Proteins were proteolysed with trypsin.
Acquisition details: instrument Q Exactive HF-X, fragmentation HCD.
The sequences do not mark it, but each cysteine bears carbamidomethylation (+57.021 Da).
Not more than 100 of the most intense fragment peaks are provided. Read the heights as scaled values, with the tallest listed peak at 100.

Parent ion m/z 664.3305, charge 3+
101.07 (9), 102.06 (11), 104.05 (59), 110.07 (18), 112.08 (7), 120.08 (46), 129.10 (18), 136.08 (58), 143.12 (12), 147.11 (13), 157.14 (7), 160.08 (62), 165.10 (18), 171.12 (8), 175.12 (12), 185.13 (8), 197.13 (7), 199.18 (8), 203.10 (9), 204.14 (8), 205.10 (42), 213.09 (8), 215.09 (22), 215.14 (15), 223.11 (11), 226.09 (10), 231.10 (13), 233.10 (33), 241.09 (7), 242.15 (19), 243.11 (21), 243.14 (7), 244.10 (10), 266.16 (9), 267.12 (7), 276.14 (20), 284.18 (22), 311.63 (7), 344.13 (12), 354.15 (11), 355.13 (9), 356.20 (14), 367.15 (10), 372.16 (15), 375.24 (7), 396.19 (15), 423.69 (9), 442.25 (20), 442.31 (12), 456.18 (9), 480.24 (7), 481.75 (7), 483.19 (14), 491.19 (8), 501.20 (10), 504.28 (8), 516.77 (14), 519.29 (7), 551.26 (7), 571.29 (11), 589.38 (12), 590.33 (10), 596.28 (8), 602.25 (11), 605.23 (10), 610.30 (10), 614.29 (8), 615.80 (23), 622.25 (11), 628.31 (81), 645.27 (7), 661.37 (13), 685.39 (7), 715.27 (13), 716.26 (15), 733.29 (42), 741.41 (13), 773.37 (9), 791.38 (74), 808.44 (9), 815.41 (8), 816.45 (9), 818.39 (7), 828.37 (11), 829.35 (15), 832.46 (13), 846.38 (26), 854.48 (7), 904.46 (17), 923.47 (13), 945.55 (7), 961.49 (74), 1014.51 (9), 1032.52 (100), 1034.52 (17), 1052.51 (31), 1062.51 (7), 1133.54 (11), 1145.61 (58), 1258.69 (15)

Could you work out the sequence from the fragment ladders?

A precursor at m/z 664.3305 with charge 3+ means a neutral mass of 1989.970 Da.

The y series is read from the C-terminus and starts from water plus a proton (19.018):
y1 147.11: +128.09 = K
y2 284.18: +137.07 = H
y4 442.25: +158.07 = maybe A + S, or G + T; order not shown
y5 571.29: +129.04 = E
y6 628.31: +57.02 = G
y7 791.38: +163.07 = Y
y8 904.46: +113.08 = L/I
y9 961.49: +57.03 = G
y10 1032.52: +71.03 = A
y11 1145.61: +113.09 = L/I
y12 1258.69: +113.08 = L/I
Between the last y ion and the whole peptide (MH+): 732.29 = a gap (residues unknown)

For the b series, read from the N-terminus and start from a proton (1.007):
b2 233.10: +232.09 = maybe M + T; order not shown
b 605.23: +372.13 = a gap (residues unknown)
b 733.29: +128.06 = Q
b 846.38: +113.09 = L/I

These steps get as far as {232.09}{372.13}QLLAGLYGE{158.07}HK, leaving the gaps open. L = Leu or Ile.

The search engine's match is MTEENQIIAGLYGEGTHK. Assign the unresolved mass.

Gap 232.09 -> MT (232.088)
Gap 372.13 -> EEN (372.128)
Gap 158.07 -> GT (158.069)
Total: 1989.947 Da calculated, 1989.970 Da from the precursor.

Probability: 0.99
Labelled peaks:
1032.52	y10
628.31	y6
791.38	y7
961.49	y9
104.05	immonium M
1145.61	y11
136.08	immonium Y
205.10	a2
733.29	b6
233.10	b2
846.38	b7
284.18	y2
215.09	b2-H2O
243.11	int NQ
442.25	y4
242.15	int QI
110.07	immonium H
129.10	y1-H2O
904.46	y8
1258.69	y12
372.16	int ENQ
396.19	y7++
716.26	b6-NH3
829.35	b7-NH3
356.20	int NQI
516.77	y10++
715.27	b6-H2O
231.10	int TE
147.11	y1
143.12	int GL-CO
344.13	b3-H2O
102.06	immonium E
828.37	b7-H2O
571.29	y5
354.15	int ENQ-H2O
610.30	y6-H2O
226.09	int EN-H2O
244.10	int EN
501.20	int EENQ
605.23	b5
1014.51	y10-H2O
101.07	immonium Q
266.16	y2-H2O
773.37	y7-H2O
203.10	int TE-CO
185.13	int IA
171.12	int GL
213.09	int TE-H2O
157.14	int IA-CO
Likely co-fragmented peptide: FQEDFAAAATTR [z=2] - y1 175.12, b2 276.14, y6 590.33, y7 661.37, y8 808.44, y9 923.47, y10 1052.51